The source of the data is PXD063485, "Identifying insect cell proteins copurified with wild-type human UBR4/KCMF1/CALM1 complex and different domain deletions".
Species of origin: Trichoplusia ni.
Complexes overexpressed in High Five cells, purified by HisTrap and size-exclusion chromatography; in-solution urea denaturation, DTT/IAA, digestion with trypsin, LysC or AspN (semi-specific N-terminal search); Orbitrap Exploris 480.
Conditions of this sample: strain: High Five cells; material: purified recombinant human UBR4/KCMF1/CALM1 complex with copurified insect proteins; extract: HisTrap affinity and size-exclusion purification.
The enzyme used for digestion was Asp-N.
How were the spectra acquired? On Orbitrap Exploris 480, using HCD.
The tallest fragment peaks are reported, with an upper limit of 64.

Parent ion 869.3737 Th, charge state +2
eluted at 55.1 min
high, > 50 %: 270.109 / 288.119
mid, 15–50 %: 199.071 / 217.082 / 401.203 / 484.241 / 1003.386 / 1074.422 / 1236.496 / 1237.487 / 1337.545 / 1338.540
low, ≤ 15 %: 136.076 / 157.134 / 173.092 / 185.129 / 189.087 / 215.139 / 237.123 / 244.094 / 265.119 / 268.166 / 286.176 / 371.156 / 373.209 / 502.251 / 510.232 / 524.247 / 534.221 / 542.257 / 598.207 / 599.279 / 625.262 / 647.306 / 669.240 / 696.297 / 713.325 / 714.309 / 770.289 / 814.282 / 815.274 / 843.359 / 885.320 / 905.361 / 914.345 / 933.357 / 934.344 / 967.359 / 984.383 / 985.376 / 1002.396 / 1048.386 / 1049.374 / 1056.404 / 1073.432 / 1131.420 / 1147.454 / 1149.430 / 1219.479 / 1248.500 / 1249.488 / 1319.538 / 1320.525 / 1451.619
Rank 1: DTALTYAC(cam)ENGHTDVA
Assignment confidence: 0.99
Competing matches: none in contention
Modifications: carbamidomethylation on C8
Calculated mass: 1736.7312 Da
Precursor mass error: +1.0 ppm
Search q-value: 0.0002
Source protein: Ankyrin repeat domain-containing protein 17 isoform X1 (LOC113496677, A0A7E5VUF2)
Neutral mass: 1736.733 Da
Residues whose order the peaks leave open: D1-T2, C8-E9, H12-A16
Interpreted peaks:
ion	m/z
b3-H2O+	270.109
b3+	288.119
b2-H2O+	199.071
y11+	1236.496
b2+	217.082
b5-H2O+	484.241
b4+	401.203
y12+	1337.545
y10+	1073.432
b5+	502.251
y9-NH3+	985.376
y5+	542.257
y6+	599.279
internal LT	215.139
y9+	1002.396
a2+	189.087
y12-NH3+	1320.525
internal TAL	286.176
y9-H2O+	984.383
internal TY-CO	237.123
y11-NH3+	1219.479
imm. Y	136.076
y10-NH3+	1056.404
internal TAL-H2O	268.166
internal AL-CO	157.134
internal AL	185.129
y12-H2O+	1319.538
internal TA	173.092
a4+	373.209
y7+	713.325
internal TY	265.119
b6-H2O+	647.306
internal EN	244.094
y5-H2O+	524.247
y7-NH3+	696.297